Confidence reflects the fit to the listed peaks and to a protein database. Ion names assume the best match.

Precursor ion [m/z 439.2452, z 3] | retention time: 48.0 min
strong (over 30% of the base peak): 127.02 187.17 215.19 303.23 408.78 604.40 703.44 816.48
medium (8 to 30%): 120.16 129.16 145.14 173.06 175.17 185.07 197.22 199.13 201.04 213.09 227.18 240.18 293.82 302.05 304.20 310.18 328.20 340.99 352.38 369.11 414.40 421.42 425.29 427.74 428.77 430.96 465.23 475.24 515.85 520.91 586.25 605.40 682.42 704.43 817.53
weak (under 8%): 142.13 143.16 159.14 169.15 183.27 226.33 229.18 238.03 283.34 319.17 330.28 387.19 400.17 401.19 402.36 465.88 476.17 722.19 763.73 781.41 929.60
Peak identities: 175.17 y1 | 303.23 y2 | 475.24 y4 | 604.40 y5 | 703.44 y6 | 352.38 y6++ | 816.48 y7 | 408.78 y7++ | 929.60 y8 | 465.23 y8++ | 515.85 y9++ | 173.06 b2 | 387.19 b4 | 421.42 b8++ | 369.11 b4-H2O | 145.14 a2 | 476.17 y4 iso1 | 605.40 y5 iso1 | 704.43 y6 iso1 | 817.53 y7 iso1
Proposed sequence: GDLTILVEGDKR
Estimated probability: 0.99
Modified residues: none
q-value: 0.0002

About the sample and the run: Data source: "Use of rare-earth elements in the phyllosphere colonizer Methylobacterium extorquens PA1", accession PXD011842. Taxonomy: Methylorubrum extorquens PA1. Sample details: strain: PA1; material: bacterial cells; setting: in planta (Arabidopsis thaliana phyllosphere). Digestion: trypsin. Instrument used: Orbitrap Fusion. Fragmentation used: HCD. Fragment tolerance: 0.5 m/z.